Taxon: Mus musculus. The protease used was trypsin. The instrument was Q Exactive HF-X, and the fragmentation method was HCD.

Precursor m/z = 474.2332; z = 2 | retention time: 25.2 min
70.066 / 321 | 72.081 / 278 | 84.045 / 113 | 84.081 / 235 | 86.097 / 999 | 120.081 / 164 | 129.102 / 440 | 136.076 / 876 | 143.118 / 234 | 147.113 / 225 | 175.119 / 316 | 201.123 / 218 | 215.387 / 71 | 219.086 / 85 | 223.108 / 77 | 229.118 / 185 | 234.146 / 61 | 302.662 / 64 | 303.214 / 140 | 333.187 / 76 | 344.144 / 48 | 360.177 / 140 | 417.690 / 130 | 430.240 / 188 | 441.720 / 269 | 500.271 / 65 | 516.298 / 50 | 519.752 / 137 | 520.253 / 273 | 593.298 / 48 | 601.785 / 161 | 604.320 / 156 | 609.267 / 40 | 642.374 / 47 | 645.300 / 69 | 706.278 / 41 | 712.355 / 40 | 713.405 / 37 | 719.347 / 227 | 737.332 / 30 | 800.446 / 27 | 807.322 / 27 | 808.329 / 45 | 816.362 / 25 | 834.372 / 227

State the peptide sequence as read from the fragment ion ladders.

A precursor at m/z 474.2332 with charge 2+ means a neutral mass of 946.452 Da.

In the y series, reading runs from the C-terminus and begins at water plus a proton (19.018):
y1 147.113: +128.095 = K
y2 303.214: +156.101 = R
y4 604.320: +301.106 = a gap that may be D + W (this step gives no order)
y5 719.347: +115.027 = D
y6 834.372: +115.025 = D
From the last y ion up to MH+: 113.09 = L/I

The b series goes from the N-terminus, and its starting value is a proton (1.007):
b2 229.118: +228.111 = a gap that may be D + L/I, or E + V, or M + P (this step gives no order)
b3 344.144: +115.026 = D

Reading, N- to C-terminus: LDD[301.106]RK (unresolved stretches are given as masses). L stands for leucine or isoleucine, which have the same mass.

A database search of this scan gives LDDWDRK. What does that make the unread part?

The gap of 301.106 is WD, calculated 301.106.
Calculated mass 946.451 Da; observed 946.452 Da.

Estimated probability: 99%
Interpreted peaks: {"immonium K-NH3": 84.08, "immonium L/I": 86.10, "y1-H2O": 129.10, "y1": 147.11, "a2": 201.12, "b2": 229.12, "y4++": 302.66, "y2": 303.21, "b3": 344.14, "y5++": 360.18, "y6++": 417.69, "y4": 604.32, "y5": 719.35, "y6-H2O": 816.36, "y6": 834.37}